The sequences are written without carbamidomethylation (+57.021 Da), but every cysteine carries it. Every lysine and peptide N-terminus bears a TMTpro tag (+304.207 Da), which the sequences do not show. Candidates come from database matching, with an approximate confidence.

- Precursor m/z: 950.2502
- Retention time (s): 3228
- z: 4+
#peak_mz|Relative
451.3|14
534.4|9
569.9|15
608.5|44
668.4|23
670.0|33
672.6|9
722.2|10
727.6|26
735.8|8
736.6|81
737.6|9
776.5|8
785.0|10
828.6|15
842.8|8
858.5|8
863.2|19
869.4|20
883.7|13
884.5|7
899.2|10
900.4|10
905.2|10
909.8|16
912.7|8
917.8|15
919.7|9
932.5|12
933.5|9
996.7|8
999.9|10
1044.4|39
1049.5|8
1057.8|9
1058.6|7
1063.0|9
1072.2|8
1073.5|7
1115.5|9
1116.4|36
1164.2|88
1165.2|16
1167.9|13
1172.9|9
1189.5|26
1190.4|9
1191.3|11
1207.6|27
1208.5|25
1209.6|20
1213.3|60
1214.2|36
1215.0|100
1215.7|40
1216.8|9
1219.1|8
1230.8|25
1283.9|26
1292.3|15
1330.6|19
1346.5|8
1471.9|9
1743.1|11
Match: FTDKDQQPSGSEGEDDDAEAALKK (99%)
Mods: only the fixed ones
Explained intensity: 52%
Bonds covered: 15 of 23
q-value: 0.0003
Source protein: THUMP domain-containing protein 1 (THUMPD1, Q9NXG2)
Protein's organism: Homo sapiens
Neutral mass: 3796.972 Da
Order not fixed by the main ion series: T2-D3, K4-D5, P8-S9, G10-S11, E12-E14, A18-E19
Peak annotations:
| m/z | ion |
|---|---|
| 451.3 | y1 |
| 883.7 | y2 |
| 996.7 | y3 |
| 534.4 | y4²⁺ |
| 569.9 | y5²⁺ |
| 670.0 | y7²⁺ |
| 842.8 | y10²⁺ |
| 999.9 | y13²⁺ |
| 1072.2 | y15²⁺ |
| 1164.2 | y17²⁺ |
| 1292.3 | y19²⁺ |
| 1044.4 | y21³⁺ |
| 1116.4 | y23³⁺ |
| 668.4 | b3 |
| 1215.7 | b5 |
| 608.5 | b5²⁺ |
| 672.6 | b6²⁺ |
| 1471.9 | b7 |
| 736.6 | b7²⁺ |
| 828.6 | b9²⁺ |
| 1172.9 | b16²⁺ |
| 1230.8 | b17²⁺ |
| 1330.6 | b19²⁺ |
| 1219.1 | y18-H2O²⁺ |
| 727.6 | y8²⁺ or b7-H2O²⁺ |
| 785.0 | b8²⁺ or y9²⁺ |
| 900.4 | y20³⁺ or b11²⁺ |
| 1115.5 | y16²⁺ or b15²⁺ |
| 884.5 | y2 iso1 |
| 1216.8 | b5 iso1 |

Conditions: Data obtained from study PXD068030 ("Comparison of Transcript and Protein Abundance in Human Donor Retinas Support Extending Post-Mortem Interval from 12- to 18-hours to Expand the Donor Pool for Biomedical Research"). Sampled organism(s): Homo sapiens. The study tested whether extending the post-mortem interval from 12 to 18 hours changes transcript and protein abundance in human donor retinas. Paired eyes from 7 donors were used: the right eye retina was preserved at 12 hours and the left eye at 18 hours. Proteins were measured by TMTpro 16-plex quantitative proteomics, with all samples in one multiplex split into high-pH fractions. Sample conditions: material: retina (macular punch inferior to fovea); mixed in multiplex: post-mortem interval 12 h and 18 h, 7 donors; fraction: high pH fraction 26% acetonitrile. Digested with trypsin. The instrument in this experiment was Orbitrap Eclipse; ions were fragmented by CID. Fragment tolerance: 0.5 m/z.